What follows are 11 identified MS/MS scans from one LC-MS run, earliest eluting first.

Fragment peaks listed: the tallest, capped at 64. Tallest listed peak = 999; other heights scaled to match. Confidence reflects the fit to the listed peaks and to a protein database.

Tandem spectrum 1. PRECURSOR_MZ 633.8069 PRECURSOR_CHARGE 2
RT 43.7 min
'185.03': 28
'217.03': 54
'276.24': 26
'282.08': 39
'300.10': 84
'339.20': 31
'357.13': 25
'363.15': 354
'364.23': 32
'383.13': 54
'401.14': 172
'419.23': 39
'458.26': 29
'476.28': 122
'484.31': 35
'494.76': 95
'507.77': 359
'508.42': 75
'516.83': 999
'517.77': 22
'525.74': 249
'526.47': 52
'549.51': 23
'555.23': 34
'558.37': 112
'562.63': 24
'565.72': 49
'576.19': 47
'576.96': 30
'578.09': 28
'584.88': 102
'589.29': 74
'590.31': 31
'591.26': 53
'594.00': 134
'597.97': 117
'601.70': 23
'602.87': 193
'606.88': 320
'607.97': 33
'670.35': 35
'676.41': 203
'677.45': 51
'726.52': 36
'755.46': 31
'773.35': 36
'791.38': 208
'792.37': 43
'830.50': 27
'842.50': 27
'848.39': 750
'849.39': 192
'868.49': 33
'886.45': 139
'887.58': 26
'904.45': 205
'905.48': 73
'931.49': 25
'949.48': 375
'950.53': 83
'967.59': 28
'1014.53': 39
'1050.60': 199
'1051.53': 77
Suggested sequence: DTTTGDSLISEK [very strong, 99%]
Intensity explained: 67%
Residues whose order the peaks leave open: D1-T2, G5-D6, E11-K12
Explained peaks:
516.83: y10-H2O++
848.39: y8
949.48: y9
363.15: y3
525.74: y10++
791.38: y7 or b8
904.45: b9
676.41: y6
1050.60: y10
849.39: y8 iso1
401.14: b4-H2O
886.45: b9-H2O
476.28: y4 or b5
300.10: b3-H2O
950.53: y9 iso1
1051.53: y10 iso1
589.29: y5
905.48: b9 iso1
217.03: b2
591.26: b6
677.45: y6 iso1
419.23: b4
364.23: y3 iso1
590.31: y5 iso1
830.50: y8-H2O
276.24: y2
887.58: b9-H2O iso1
931.49: y9-H2O

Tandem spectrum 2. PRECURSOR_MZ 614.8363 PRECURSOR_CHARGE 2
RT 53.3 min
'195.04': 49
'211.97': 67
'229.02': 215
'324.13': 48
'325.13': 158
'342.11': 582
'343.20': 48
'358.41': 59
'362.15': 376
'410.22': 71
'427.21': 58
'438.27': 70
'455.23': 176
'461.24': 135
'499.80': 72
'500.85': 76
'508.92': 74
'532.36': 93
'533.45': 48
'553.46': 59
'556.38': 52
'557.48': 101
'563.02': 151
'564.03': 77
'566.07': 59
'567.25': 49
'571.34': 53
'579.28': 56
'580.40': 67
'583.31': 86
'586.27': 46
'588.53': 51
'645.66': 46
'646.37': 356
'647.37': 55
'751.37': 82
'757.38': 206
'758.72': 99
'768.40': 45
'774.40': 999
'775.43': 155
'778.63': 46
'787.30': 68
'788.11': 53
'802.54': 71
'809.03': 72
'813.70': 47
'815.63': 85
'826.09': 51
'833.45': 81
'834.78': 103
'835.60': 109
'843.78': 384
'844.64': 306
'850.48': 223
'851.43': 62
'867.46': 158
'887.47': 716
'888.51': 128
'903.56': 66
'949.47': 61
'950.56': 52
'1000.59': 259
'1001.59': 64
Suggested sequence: NNLIQNAVSQK [very strong, 99%]
Intensity explained: 65%
Residues whose order the peaks leave open: S9-K11
Explained peaks:
774.40: y7
887.47: y8
342.11: b3
362.15: y3
646.37: y6
1000.59: y9
850.48: b8-NH3
229.02: b2
757.38: y7-NH3
455.23: b4
325.13: b3-NH3
867.46: b8
775.43: y7 iso1
461.24: y4
888.51: y8 iso1
532.36: y5
583.31: b5
751.37: b7-NH3
500.85: y9++
438.27: b4-NH3
211.97: b2-NH3
1001.59: y9 iso1
851.43: b8-NH3 iso1
427.21: a4
647.37: y6 iso1
324.13: b3-H2O
768.40: b7

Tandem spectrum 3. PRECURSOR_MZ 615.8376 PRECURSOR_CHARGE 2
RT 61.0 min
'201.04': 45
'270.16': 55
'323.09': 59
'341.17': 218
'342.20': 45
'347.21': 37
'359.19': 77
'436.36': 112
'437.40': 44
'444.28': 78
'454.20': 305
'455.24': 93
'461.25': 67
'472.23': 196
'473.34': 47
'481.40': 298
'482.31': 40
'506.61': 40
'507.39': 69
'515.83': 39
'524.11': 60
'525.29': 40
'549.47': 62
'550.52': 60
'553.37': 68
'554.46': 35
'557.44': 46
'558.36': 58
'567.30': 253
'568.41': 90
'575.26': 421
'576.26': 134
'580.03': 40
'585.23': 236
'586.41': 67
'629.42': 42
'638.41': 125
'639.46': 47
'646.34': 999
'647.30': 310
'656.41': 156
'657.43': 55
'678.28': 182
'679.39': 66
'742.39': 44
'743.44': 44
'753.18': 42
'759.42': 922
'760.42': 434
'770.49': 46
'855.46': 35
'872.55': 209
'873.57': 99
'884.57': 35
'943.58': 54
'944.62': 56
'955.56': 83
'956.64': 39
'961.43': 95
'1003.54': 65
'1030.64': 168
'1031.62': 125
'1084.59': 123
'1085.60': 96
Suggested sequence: SLSAILANNAEK [very strong, 99%]
Intensity explained: 75%
Residues whose order the peaks leave open: S1-L2
Explained peaks:
646.34: y6
759.42: y7
760.42: y7 iso1
575.26: y5
647.30: y6 iso1
454.20: b5-H2O
567.30: b6-H2O
341.17: b4-H2O
872.55: y8
472.23: b5
1030.64: y10
656.41: b7
576.26: y5 iso1
1031.62: y10 iso1
638.41: b7-H2O
1084.59: b11
873.57: y8 iso1
1085.60: b11 iso1
455.24: b5-H2O iso1
568.41: b6-H2O iso1
955.56: b10
359.19: b4
461.25: y4
558.36: y5-NH3
657.43: b7 iso1
270.16: b3-H2O
943.58: y9
473.34: b5 iso1
639.46: b7-H2O iso1
770.49: b8
201.04: b2
515.83: y10++
956.64: b10 iso1
347.21: y3
884.57: b9
855.46: y8-NH3

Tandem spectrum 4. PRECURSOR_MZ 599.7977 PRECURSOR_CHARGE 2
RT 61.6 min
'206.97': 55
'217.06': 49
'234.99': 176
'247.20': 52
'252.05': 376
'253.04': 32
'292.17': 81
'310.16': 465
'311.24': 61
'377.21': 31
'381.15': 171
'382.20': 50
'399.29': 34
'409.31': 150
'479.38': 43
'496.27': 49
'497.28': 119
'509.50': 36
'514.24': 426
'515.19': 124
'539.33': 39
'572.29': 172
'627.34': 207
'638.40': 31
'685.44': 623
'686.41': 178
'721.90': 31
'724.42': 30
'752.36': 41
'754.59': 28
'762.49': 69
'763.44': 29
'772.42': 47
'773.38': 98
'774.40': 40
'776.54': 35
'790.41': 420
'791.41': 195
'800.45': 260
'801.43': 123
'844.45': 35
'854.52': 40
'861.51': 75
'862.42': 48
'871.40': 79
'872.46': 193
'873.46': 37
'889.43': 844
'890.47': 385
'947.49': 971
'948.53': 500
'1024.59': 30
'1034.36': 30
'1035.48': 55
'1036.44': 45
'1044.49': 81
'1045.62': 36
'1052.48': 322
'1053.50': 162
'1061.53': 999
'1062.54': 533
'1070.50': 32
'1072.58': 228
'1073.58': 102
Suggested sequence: HNFDLYVYK [very strong, 99%]
Intensity explained: 89%
Residues whose order the peaks leave open: none
Explained peaks:
1061.53: y8
947.49: y7
889.43: b7
685.44: y5
1062.54: y8 iso1
948.53: y7 iso1
310.16: y2
514.24: b4
790.41: b6
890.47: b7 iso1
252.05: b2
1052.48: b8
800.45: y6
627.34: b5
791.41: b6 iso1
872.46: b7-NH3
686.41: y5 iso1
234.99: b2-NH3
572.29: y4
381.15: b3-H2O
1053.50: b8 iso1
409.31: y3
515.19: b4 iso1
801.43: y6 iso1
497.28: b4-NH3
773.38: b6-NH3
292.17: y2-H2O
1044.49: y8-NH3
871.40: b7-H2O
861.51: a7
1035.48: b8-NH3
496.27: b4-H2O
772.42: b6-H2O
1036.44: b8-NH3 iso1
774.40: b6-NH3 iso1
873.46: b7-NH3 iso1
1045.62: y8-NH3 iso1
399.29: b3
1024.59: a8

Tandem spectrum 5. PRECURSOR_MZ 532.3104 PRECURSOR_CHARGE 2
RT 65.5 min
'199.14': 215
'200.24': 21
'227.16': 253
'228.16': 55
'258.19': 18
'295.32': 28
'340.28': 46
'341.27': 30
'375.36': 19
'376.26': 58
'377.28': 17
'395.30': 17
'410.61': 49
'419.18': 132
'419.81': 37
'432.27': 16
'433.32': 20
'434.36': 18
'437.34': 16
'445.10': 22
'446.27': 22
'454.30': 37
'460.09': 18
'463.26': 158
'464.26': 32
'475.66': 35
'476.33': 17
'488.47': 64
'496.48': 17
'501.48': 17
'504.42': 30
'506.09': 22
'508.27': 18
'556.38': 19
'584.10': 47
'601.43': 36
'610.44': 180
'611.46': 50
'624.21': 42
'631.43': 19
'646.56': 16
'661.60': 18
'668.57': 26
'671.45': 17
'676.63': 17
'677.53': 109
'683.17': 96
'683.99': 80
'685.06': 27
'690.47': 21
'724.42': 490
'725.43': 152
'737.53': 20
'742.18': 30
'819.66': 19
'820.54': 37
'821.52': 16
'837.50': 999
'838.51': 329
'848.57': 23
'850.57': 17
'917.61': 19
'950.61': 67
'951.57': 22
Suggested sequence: ILINFSTQK [very strong, 99%]
Intensity explained: 72%
Residues whose order the peaks leave open: T7-K9
Explained peaks:
837.50: y7
724.42: y6
838.51: y7 iso1
227.16: b2
199.14: a2
610.44: y5
463.26: y4
725.43: y6 iso1
419.18: y7++
950.61: y8
376.26: y3
611.46: y5 iso1
340.28: b3
454.30: b4
820.54: y7-NH3
601.43: b5
464.26: y4 iso1
951.57: y8 iso1
446.27: y4-NH3
377.28: y3 iso1
821.52: y7-NH3 iso1

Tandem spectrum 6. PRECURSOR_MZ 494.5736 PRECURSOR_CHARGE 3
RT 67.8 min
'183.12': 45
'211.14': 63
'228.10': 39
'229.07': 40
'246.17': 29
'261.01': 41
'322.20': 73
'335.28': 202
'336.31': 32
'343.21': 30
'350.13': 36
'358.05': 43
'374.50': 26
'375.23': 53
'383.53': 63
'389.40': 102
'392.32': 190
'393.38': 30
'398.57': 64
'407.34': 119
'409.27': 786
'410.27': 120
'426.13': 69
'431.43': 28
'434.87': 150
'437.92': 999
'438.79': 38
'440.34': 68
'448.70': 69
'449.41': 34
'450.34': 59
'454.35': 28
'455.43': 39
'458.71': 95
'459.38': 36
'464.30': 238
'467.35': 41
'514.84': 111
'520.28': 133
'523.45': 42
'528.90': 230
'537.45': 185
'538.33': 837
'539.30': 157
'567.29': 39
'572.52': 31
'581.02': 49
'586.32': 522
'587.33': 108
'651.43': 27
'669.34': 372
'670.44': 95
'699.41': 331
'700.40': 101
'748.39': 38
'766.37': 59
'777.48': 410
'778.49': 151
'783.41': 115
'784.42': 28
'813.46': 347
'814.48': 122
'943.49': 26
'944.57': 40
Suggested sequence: KNDLDINMESFR [very strong, 99%]
Intensity explained: 58%
Residues whose order the peaks leave open: K1-D5, F11-R12
Explained peaks:
538.33: y4
409.27: y3
586.32: b5
669.34: y5
813.46: b7
699.41: b6
335.28: y5++
392.32: y6++
537.45: b9++
539.30: y4 iso1
520.28: y4-H2O
814.48: b7 iso1
410.27: y3 iso1
407.34: b7++
783.41: y6
587.33: b5 iso1
700.40: b6 iso1
670.44: y5 iso1
322.20: y2
448.70: y7++
766.37: y6-NH3
944.57: b8
784.42: y6 iso1
454.35: b4-NH3
651.43: y5-H2O

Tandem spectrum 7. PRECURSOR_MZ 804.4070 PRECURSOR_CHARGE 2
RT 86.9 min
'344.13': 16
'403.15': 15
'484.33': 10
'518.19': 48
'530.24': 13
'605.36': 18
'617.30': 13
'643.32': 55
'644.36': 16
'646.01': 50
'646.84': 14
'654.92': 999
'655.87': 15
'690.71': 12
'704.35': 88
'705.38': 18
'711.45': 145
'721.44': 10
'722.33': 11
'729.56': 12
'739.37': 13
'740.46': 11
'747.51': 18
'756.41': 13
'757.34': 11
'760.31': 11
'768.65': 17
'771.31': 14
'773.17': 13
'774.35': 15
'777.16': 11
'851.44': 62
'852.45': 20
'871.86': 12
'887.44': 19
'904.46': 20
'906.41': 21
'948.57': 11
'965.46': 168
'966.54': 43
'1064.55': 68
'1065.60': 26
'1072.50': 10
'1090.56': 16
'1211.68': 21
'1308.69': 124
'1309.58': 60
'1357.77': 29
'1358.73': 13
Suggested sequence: GEIPFVNFSVDQQK [very strong, 99%]
Intensity explained: 83%
Residues whose order the peaks leave open: G1-E2, S9-V10, D11-K14
Explained peaks:
654.92: y11++
965.46: y8
711.45: y12++
1308.69: y11
704.35: y6
1064.55: y9
851.44: y7
1309.58: y11 iso1
643.32: b6
646.01: y11-H2O++
518.19: y4
966.54: y8 iso1
1065.60: y9 iso1
1211.68: y10
904.46: b8
852.45: y7 iso1
705.38: y6 iso1
644.36: b6 iso1
1090.56: b10

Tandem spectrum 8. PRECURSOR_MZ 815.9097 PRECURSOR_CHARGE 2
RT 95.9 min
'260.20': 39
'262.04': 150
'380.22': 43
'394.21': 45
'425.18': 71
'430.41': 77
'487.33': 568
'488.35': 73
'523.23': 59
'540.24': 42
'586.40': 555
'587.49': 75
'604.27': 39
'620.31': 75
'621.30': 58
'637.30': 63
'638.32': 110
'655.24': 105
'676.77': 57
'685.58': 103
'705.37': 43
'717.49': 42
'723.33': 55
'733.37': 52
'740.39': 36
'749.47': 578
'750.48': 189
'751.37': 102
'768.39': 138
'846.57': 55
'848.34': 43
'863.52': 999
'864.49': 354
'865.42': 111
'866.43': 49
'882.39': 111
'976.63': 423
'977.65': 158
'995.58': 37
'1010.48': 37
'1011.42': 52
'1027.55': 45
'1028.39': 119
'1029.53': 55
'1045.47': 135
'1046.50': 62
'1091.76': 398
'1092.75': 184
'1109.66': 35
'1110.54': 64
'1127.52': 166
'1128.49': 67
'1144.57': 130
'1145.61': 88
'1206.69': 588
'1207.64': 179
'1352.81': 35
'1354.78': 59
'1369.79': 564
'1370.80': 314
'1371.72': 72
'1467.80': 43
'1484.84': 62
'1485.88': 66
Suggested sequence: FNYDDLNYVGGLLK [very strong, 99%]
Intensity explained: 89%
Residues whose order the peaks leave open: F1-N2, G11-L12
Explained peaks:
863.52: y8
1206.69: y11
749.47: y7
487.33: y5
1369.79: y12
586.40: y6
976.63: y9
1091.76: y10
864.49: y8 iso1
1370.80: y12 iso1
750.48: y7 iso1
1092.75: y10 iso1
1207.64: y11 iso1
1127.52: b9-NH3
977.65: y9 iso1
262.04: b2
768.39: b6
1045.47: b8
1144.57: b9
1028.39: b8-NH3
882.39: b7
638.32: b5-NH3
655.24: b5
685.58: y12++
1145.61: b9 iso1
430.41: y4
587.49: y6 iso1
488.35: y5 iso1
425.18: b3
1128.49: b9-NH3 iso1
1485.88: b13 iso1
637.30: b5-H2O
1484.84: b13
1046.50: b8 iso1
1354.78: b12-NH3
523.23: b4-NH3
846.57: y8-NH3
1029.53: b8-NH3 iso1
733.37: y13-H2O++
1027.55: b8-H2O
1467.80: b13-NH3
540.24: b4
260.20: y2
740.39: a6

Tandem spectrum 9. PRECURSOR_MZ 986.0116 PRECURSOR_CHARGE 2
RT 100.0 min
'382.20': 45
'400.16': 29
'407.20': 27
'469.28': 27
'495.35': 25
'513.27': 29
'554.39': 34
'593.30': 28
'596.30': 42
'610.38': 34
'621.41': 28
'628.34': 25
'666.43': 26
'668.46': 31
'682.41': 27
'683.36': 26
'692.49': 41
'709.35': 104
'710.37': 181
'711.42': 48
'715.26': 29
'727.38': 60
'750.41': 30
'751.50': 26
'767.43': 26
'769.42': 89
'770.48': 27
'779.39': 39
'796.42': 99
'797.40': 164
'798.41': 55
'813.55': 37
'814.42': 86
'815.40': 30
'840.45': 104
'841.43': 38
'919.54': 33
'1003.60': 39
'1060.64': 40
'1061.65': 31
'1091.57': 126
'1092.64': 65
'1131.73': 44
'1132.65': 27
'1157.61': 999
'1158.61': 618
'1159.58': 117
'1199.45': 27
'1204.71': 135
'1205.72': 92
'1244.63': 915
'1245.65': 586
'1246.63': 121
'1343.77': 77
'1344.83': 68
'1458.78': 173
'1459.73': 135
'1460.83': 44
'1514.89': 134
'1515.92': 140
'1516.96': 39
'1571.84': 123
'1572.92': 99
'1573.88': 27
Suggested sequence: ANTIIDVSPGYATNFLFK [very strong, 99%]
Intensity explained: 77%
Residues whose order the peaks leave open: A1-I4, L16-K18
Explained peaks:
1157.61: y10
1244.63: y11
1158.61: y10 iso1
1245.65: y11 iso1
710.37: b7-NH3
1458.78: y13
797.40: b8-NH3
1459.73: y13 iso1
1571.84: y14
709.35: b7-H2O
840.45: y7
1572.92: y14 iso1
796.42: b8-H2O
769.42: y6
814.42: b8
1343.77: y12
1344.83: y12 iso1
727.38: b7
798.41: b8-NH3 iso1
711.42: b7-NH3 iso1
382.20: b4-H2O
1060.64: y9
1003.60: y8
841.43: y7 iso1
610.38: b6-H2O
554.39: y4
1061.65: y9 iso1
668.46: y5
815.40: b8 iso1
400.16: b4
513.27: b5
407.20: y3
770.48: y6 iso1
495.35: b5-H2O
628.34: b6

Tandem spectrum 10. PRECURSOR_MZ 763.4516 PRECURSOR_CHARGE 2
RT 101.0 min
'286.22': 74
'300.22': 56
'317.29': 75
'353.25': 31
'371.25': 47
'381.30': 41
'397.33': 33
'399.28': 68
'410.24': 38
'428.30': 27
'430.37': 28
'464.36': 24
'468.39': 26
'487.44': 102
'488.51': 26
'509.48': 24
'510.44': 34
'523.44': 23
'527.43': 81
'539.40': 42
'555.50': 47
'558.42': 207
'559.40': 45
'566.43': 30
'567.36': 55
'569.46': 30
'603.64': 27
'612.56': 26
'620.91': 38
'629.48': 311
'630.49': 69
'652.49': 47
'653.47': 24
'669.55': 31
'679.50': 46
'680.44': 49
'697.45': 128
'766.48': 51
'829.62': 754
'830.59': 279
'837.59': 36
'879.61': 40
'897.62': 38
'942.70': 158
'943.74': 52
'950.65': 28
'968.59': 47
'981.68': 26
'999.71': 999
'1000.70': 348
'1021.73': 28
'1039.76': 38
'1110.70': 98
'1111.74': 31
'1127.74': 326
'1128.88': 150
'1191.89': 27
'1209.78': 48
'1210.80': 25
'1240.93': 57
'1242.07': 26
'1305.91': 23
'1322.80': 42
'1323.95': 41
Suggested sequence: VGELQGLSLAAGLLGK [very strong, 99%]
Intensity explained: 91%
Residues whose order the peaks leave open: V1-E3, S8-L9, G15-K16
Explained peaks:
999.71: y11
829.62: y9
1000.70: y11 iso1
1127.74: y12
629.48: y7
830.59: y9 iso1
558.42: y6
942.70: y10
1128.88: y12 iso1
697.45: b7
487.44: y5
1110.70: y12-NH3
527.43: b5
317.29: y3
286.22: b3
630.49: y7 iso1
399.28: b4
1240.93: y13
300.22: y3-NH3
567.36: b6-NH3
943.74: y10 iso1
766.48: b8-H2O
680.44: b7-NH3
1209.78: b13
371.25: a4
968.59: b10
679.50: b7-H2O
559.40: y6 iso1
1322.80: b14
381.30: b4-H2O
1323.95: b14 iso1
879.61: b9-H2O
1039.76: b11
897.62: b9
510.44: b5-NH3
1111.74: y12-NH3 iso1
669.55: a7
566.43: b6-H2O
430.37: y4
950.65: b10-H2O
1021.73: b11-H2O
488.51: y5 iso1
1242.07: y13 iso1
981.68: y11-H2O
1210.80: b13 iso1
509.48: b5-H2O
1305.91: b14-NH3

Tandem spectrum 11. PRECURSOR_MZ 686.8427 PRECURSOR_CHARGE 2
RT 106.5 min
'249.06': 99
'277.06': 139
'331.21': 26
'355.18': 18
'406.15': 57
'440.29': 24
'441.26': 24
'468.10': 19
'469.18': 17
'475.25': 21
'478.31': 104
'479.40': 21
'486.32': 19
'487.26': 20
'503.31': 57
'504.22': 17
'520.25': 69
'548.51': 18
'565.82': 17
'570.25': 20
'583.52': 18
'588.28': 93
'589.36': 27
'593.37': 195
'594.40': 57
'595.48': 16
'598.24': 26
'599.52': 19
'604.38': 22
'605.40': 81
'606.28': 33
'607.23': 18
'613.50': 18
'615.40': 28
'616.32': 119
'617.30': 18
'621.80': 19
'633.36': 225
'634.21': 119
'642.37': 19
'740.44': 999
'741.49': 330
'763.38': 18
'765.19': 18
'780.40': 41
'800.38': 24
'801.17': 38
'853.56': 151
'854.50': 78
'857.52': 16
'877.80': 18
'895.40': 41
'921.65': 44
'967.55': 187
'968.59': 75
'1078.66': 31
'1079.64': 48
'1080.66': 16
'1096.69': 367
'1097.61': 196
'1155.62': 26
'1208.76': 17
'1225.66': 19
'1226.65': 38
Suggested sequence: FEENIFDFLAK [very strong, 99%]
Intensity explained: 83%
Residues whose order the peaks leave open: F1-E2
Explained peaks:
740.44: y6
1096.69: y9
741.49: y6 iso1
633.36: b5
1097.61: y9 iso1
593.37: y5
967.55: y8
853.56: y7
277.06: b2
616.32: b5-NH3
634.21: b5 iso1
478.31: y4
249.06: a2
854.50: y7 iso1
968.59: y8 iso1
520.25: b4
594.40: y5 iso1
406.15: b3
503.31: b4-NH3
1079.64: y9-NH3
780.40: b6
895.40: b7
1226.65: b10
1078.66: y9-H2O
615.40: b5-H2O
331.21: y3
1155.62: b9
604.38: y10-H2O++
479.40: y4 iso1
617.30: b5-NH3 iso1
504.22: b4-NH3 iso1
1080.66: y9-NH3 iso1

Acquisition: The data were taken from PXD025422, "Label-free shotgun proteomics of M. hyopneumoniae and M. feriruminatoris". The study covers Mesomycoplasma hyopneumoniae 232 and Mycoplasma feriruminatoris. Conditions of this sample: strain: 232; material: cells; medium: Hayflick medium without glucose with 0.5% sodium pyruvate; time: 48 h growth. Proteolysis was carried out with trypsin. The peptide ions were fragmented by CID; the mass spectrometer was LTQ Orbitrap Velos. Expect fragment mass errors of up to 0.5 m/z.